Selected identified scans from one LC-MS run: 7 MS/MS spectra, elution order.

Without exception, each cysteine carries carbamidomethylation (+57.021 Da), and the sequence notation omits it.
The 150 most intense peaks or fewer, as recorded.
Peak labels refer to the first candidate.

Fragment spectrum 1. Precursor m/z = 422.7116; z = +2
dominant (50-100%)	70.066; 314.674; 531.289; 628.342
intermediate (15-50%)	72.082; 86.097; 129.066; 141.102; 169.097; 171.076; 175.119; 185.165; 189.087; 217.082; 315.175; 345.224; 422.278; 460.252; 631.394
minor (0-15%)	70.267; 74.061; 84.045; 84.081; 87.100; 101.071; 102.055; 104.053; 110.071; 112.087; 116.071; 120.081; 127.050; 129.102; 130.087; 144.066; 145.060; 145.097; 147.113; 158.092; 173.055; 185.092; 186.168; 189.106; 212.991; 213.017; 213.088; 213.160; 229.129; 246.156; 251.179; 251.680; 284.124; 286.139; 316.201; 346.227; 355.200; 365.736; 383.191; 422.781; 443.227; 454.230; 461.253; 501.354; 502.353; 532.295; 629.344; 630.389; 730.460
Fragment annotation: y1 = 175.119; y2 = 246.156; y3 = 345.224; y4 = 460.252; y5 = 531.289; y6 = 628.342; y6++ = 314.674; b2 = 217.082; y1-NH3 = 158.092; y2-NH3 = 229.129; y4-NH3 = 443.227; a1 = 74.061; a2 = 189.087; a3 = 286.139; int(PA-CO) = 141.102; int(PA) = 169.097; int(DP-CO) = 185.092; int(DP) = 213.088; int(DPA) = 284.124; int(PADV) = 383.191; int(PADVA) = 454.230; imm. P = 70.066; imm. V = 72.082; imm. R-NH3 = 112.087; y6++ iso1 = 315.175; y3 iso1 = 346.227; y4 iso1 = 461.253; y5 iso1 = 532.295; y6 iso1 = 629.344
Plausible peptides:
- TDPADVAR (high)

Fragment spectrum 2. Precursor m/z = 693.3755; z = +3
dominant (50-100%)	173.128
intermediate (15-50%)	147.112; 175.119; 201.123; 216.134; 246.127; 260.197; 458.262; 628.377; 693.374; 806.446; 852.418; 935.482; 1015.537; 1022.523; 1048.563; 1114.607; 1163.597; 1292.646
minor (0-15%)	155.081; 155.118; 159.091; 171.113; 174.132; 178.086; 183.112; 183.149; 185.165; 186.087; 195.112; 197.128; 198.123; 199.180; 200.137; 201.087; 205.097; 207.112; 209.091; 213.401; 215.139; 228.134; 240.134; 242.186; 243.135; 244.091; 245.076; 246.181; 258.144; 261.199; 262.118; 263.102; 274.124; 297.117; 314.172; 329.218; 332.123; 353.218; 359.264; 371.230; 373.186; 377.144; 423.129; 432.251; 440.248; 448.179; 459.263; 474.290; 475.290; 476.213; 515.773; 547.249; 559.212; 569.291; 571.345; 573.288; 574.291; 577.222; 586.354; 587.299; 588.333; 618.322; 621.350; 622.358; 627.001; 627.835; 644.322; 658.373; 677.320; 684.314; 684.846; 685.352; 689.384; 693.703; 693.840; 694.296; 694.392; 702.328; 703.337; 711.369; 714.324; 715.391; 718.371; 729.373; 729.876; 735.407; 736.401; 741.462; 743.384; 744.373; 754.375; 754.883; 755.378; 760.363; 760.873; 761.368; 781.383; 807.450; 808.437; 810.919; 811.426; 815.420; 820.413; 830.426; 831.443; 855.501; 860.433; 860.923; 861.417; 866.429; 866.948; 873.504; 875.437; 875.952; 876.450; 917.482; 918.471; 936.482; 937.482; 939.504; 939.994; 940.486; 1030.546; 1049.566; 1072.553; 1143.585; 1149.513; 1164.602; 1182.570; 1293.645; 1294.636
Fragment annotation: y1 = 147.112; y2 = 260.197; y3 = 359.264; y4 = 474.290; y5 = 621.350; y6 = 735.407; y7 = 806.446; y8 = 935.482; y9 = 1048.563; y10 = 1163.597; y11 = 1292.646; y13++ = 754.375; y14++ = 810.919; y15++ = 875.437; y16++ = 939.504; b2 = 201.123; b3 = 329.218; b4 = 458.262; b5 = 571.345; b6 = 658.373; b9 = 1030.546; b9++ = 515.773; b13++ = 729.373; b15++ = 860.433; y2-H2O = 242.186; y6-NH3 = 718.371; y8-H2O = 917.482; y8-NH3 = 918.471; y10-H2O++ = 573.288; y15-H2O++ = 866.429; y15-NH3++ = 866.948; b2-H2O = 183.112; b4-H2O = 440.248; b11-H2O++ = 627.835; a2 = 173.128; precursor+++ = 693.374; int(AN) = 186.087; int(SK-H2O) = 198.123; int(EA) = 201.087; int(EI-CO) = 215.139; int(SK) = 216.134; int(KE-H2O) = 240.134; int(EI) = 243.135; int(ED) = 245.076; int(KE) = 258.144; int(NF) = 262.118; int(FD) = 263.102; int(LEA) = 314.172; int(LKE-H2O) = 353.218; int(LKE) = 371.230; int(NFD) = 377.144; int(ANFD) = 448.179; int(NFDV) = 476.213; a2 iso1 = 174.132; y2 iso1 = 261.199; b4 iso1 = 459.263; y4 iso1 = 475.290; y5 iso1 = 622.358; precursor+++ iso1 = 693.703; b13++ iso1 = 729.876; y7 iso1 = 807.450; y14++ iso1 = 811.426; y8 iso1 = 936.482; y8 iso2 = 937.482; y9 iso1 = 1049.566; y10 iso1 = 1164.602; y11 iso1 = 1293.645
Plausible peptides:
- SLKEISKEDLEANFDVIK (high)

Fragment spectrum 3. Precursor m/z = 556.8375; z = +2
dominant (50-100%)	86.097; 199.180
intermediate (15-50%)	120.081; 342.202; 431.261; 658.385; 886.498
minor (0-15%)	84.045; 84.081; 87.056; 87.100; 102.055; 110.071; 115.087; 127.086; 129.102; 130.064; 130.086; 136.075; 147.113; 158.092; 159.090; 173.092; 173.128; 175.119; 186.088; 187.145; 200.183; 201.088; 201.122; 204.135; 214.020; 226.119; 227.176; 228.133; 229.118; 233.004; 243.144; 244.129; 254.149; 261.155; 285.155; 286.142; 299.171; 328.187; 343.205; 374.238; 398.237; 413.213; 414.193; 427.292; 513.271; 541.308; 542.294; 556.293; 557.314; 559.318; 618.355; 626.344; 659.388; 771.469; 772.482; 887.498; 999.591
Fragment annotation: y1 = 147.113; y2 = 261.155; y3 = 374.238; y4 = 431.261; y5 = 559.318; y6 = 658.385; y7 = 771.469; y8 = 886.498; y9 = 999.591; b2 = 227.176; b3 = 342.202; y1-H2O = 129.102; y1-NH3 = 130.086; y2-H2O = 243.144; y2-NH3 = 244.129; y5-NH3 = 542.294; a2 = 199.180; int(QG-CO) = 158.092; int(QG) = 186.088; int(ID-CO) = 201.122; int(VQ) = 228.133; int(ID) = 229.118; int(VQG) = 285.155; int(QGL) = 299.171; int(DIV) = 328.187; int(IVQG) = 398.237; int(QGLN) = 413.213; imm. Q-NH3 = 84.045; imm. K-NH3 = 84.081; imm. L/I = 86.097; imm. N = 87.056; imm. L/I iso1 = 87.100; a2 iso1 = 200.183; b3 iso1 = 343.205; y6 iso1 = 659.388; y8 iso1 = 887.498
Plausible peptides:
- LIDIVQGLNK (high)

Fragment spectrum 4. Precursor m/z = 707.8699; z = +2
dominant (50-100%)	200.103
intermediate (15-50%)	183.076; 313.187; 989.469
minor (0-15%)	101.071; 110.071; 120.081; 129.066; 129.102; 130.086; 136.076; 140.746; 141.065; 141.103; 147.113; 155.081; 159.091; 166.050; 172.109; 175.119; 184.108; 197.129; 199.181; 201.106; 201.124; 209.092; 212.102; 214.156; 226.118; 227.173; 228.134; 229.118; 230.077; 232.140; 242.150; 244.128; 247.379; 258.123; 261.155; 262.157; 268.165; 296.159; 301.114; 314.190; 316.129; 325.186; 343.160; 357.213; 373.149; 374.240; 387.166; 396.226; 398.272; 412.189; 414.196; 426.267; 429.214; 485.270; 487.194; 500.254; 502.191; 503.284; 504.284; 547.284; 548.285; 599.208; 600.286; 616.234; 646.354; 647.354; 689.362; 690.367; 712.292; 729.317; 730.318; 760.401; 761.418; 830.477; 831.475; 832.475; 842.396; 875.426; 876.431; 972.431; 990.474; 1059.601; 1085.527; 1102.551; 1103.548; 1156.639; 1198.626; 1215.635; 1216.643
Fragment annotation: y1 = 147.113; y2 = 261.155; y3 = 374.240; y4 = 503.284; y5 = 689.362; y6 = 760.401; y7 = 875.426; y8 = 989.469; y9 = 1102.551; y10 = 1215.635; b2 = 200.103; b3 = 313.187; b4 = 426.267; y1-H2O = 129.102; y1-NH3 = 130.086; y2-NH3 = 244.128; y3-NH3 = 357.213; y4-H2O = 485.270; y7-H2O++ = 429.214; y9-NH3 = 1085.527; b2-NH3 = 183.076; b3-NH3 = 296.159; a2 = 172.109; int(LI-CO) = 199.181; int(QL-CO) = 214.156; int(LI) = 227.173; int(IN) = 228.134; int(ND) = 230.077; int(QL) = 242.150; int(AW) = 258.123; int(NDA) = 301.114; int(WE) = 316.129; int(IND) = 343.160; int(DAW) = 373.149; int(AWE) = 387.166; int(INDA) = 414.196; int(NDAW) = 487.194; int(AWEL) = 500.254; int(DAWE) = 502.191; imm. Q = 101.071; imm. W = 159.091; b2 iso1 = 201.106; y2 iso1 = 262.157; b3 iso1 = 314.190; y4 iso1 = 504.284; y5 iso1 = 690.367; y7 iso1 = 876.431; y8 iso1 = 990.474; y9 iso1 = 1103.548; y10 iso1 = 1216.643
Plausible peptides:
- AQLINDAWELNK (high)

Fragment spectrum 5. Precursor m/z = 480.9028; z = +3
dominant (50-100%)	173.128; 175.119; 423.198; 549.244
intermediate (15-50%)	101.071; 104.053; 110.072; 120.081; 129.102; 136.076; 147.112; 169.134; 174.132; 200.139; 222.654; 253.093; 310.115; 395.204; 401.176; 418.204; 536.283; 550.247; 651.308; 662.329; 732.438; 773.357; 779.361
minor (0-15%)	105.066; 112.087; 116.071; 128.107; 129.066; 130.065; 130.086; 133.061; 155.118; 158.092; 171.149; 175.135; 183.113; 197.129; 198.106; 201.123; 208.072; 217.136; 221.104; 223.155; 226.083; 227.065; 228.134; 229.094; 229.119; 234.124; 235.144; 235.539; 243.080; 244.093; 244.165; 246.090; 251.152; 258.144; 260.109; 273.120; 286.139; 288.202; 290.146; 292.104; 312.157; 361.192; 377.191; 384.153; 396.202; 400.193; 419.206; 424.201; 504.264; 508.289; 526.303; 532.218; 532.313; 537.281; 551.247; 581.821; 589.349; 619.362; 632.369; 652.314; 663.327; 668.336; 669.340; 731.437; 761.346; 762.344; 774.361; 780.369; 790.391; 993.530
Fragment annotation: y1 = 175.119; y2 = 290.146; y3 = 418.204; y4 = 549.244; y5 = 662.329; y6 = 790.391; b2 = 253.093; b3 = 310.115; b4 = 423.198; b5 = 536.283; b6 = 651.308; b7 = 779.361; y1-NH3 = 158.092; y2-NH3 = 273.120; y3-H2O = 400.193; y3-NH3 = 401.176; y4-NH3 = 532.218; y6-NH3 = 773.357; b3-H2O = 292.104; a4 = 395.204; a5 = 508.289; int(ID-CO) = 201.123; int(ID) = 229.119; int(DQ) = 244.093; int(MQ) = 260.109; int(DGI) = 286.139; imm. Q = 101.071; imm. M = 104.053; imm. H = 110.072; imm. R-NH3 = 112.087; y3 iso1 = 419.206; b4 iso1 = 424.201; b5 iso1 = 537.281; y4 iso1 = 550.247; y4 iso2 = 551.247; b6 iso1 = 652.314; y5 iso1 = 663.327; y6-NH3 iso1 = 774.361; b7 iso1 = 780.369
Plausible peptides:
- HDGIIDQLMQDR (high)

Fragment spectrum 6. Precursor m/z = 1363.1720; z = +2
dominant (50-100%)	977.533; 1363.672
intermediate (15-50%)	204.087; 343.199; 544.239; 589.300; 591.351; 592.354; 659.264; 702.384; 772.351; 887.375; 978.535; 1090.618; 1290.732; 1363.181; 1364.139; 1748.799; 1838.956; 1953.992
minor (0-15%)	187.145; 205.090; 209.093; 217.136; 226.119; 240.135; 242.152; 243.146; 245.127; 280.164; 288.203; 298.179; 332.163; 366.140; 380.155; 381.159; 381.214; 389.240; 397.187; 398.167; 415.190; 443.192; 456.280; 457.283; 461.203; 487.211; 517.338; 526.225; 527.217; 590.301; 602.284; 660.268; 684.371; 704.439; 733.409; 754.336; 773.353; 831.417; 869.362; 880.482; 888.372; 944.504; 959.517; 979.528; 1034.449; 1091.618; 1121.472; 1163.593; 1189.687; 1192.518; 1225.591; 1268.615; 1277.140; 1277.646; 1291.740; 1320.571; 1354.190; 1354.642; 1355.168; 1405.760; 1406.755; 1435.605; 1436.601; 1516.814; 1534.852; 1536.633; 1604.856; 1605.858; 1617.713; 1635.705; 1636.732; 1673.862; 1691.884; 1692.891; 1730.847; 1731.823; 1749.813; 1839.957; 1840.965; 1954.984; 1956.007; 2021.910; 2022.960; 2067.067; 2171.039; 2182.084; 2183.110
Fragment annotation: y3 = 389.240; y4 = 517.338; y6 = 733.409; y7 = 880.482; y8 = 977.533; y9 = 1090.618; y10 = 1189.687; y11 = 1290.732; y12 = 1405.760; y14 = 1604.856; y15 = 1691.884; y16 = 1838.956; y17 = 1953.992; y18 = 2067.067; y19 = 2182.084; y22++ = 1277.140; b4 = 415.190; b5 = 544.239; b6 = 659.264; b7 = 772.351; b8 = 887.375; b9 = 1034.449; b10 = 1121.472; b11 = 1192.518; b12 = 1320.571; b13 = 1435.605; b14 = 1536.633; b15 = 1635.705; b16 = 1748.799; b22++ = 1225.591; y8-H2O = 959.517; y15-H2O = 1673.862; y22-NH3++ = 1268.615; b4-H2O = 397.187; b4-NH3 = 398.167; b5-H2O = 526.225; b5-NH3 = 527.217; b7-H2O = 754.336; b8-H2O = 869.362; b15-H2O = 1617.713; precursor-NH3++ = 1354.642; int(PF-CO) = 217.136; int(NK) = 243.146; int(PF) = 245.127; int(PFS) = 332.163; int(VLPF) = 457.283; int(PFSE) = 461.203; int(PFSEK) = 589.300; int(PFSEKL) = 702.384; int(PFSEK) iso1 = 590.301; b6 iso1 = 660.268; b7 iso1 = 773.353; b8 iso1 = 888.372; y8 iso1 = 978.535; y9 iso1 = 1091.618; y22++ iso1 = 1277.646; y11 iso1 = 1291.740; y12 iso1 = 1406.755; b13 iso1 = 1436.601; y14 iso1 = 1605.858; y15 iso1 = 1692.891; b16 iso1 = 1749.813; y16 iso1 = 1839.957; y16 iso2 = 1840.965; y17 iso1 = 1954.984
Plausible peptides:
- GDNKEDIDFSAQDTVLPFSEKLEK (fairly high)

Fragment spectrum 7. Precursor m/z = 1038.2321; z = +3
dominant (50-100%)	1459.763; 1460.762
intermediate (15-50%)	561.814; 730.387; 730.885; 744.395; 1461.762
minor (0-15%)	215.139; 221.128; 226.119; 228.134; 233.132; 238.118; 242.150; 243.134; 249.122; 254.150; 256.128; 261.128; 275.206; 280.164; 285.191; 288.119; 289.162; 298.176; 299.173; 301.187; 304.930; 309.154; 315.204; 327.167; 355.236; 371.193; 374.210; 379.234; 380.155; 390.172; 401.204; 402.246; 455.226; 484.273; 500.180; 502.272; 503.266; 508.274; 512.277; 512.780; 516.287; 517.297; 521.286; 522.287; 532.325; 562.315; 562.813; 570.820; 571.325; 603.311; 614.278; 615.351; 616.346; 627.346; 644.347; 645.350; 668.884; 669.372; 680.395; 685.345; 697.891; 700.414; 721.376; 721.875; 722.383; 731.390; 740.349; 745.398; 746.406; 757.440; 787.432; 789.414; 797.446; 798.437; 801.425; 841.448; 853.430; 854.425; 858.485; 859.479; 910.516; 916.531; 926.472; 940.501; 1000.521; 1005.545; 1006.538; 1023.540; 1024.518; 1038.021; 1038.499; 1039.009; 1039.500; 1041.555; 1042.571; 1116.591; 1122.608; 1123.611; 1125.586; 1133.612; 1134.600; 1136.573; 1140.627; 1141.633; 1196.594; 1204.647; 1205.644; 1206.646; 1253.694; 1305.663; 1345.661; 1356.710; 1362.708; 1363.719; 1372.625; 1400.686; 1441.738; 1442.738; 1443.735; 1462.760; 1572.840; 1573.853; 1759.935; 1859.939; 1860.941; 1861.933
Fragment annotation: y2 = 289.162; y3 = 402.246; y4 = 516.287; y5 = 644.347; y6 = 757.440; y7 = 858.485; y8 = 1005.545; y9 = 1133.612; y10 = 1204.647; y12 = 1362.708; y13 = 1459.763; y13++ = 730.387; y14 = 1572.840; y17 = 1859.939; b2 = 261.128; b3 = 374.210; b4 = 502.272; b5 = 615.351; b6 = 744.395; b7 = 841.448; b8 = 940.501; b9 = 1041.555; b10 = 1140.627; b11 = 1253.694; y9-NH3 = 1116.591; y12-NH3 = 1345.661; y13-H2O = 1441.738; y13-NH3 = 1442.738; y13-H2O++ = 721.376; b6-CH4SO = 680.395; b9-H2O = 1023.540; b9-NH3 = 1024.518; b10-H2O = 1122.608; a2 = 233.132; int(LT) = 215.139; int(FT-CO) = 221.128; int(NL) = 228.134; int(PGT-H2O) = 238.118; int(LQ) = 242.150; int(LE) = 243.134; int(FT) = 249.122; int(PGT) = 256.128; int(PVT-H2O) = 280.164; int(TGE) = 288.119; int(PVT) = 298.176; int(PGTA) = 327.167; int(ILQ) = 355.236; int(QLE) = 371.193; int(LTGE) = 401.204; int(PGTAQ) = 455.226; int(LQLE) = 484.273; y5 iso1 = 645.350; y13-H2O++ iso1 = 721.875; y13++ iso1 = 730.885; y13++ iso2 = 731.390; b6 iso1 = 745.398; b6 iso2 = 746.406; b10-H2O iso1 = 1123.611; b10 iso1 = 1141.633; y10 iso1 = 1205.644; y10 iso2 = 1206.646; y12 iso1 = 1363.719; y13-NH3 iso1 = 1443.735; y13 iso1 = 1460.762; y13 iso2 = 1461.762; y13 iso3 = 1462.760; y14 iso1 = 1573.853; y17 iso1 = 1860.941; y17 iso2 = 1861.933
Plausible peptides:
- M[+15.9949]ILQLEPVTVLTGELPGTAQFTLQNLNR (high)

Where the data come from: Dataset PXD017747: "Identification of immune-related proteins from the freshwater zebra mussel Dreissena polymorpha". The sample under study is from Dreissena polymorpha. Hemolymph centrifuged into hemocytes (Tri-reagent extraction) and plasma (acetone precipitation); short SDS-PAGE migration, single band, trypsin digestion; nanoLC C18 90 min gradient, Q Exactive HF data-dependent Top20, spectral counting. Protease for the digest: trypsin. Spectrometer: Q Exactive HF.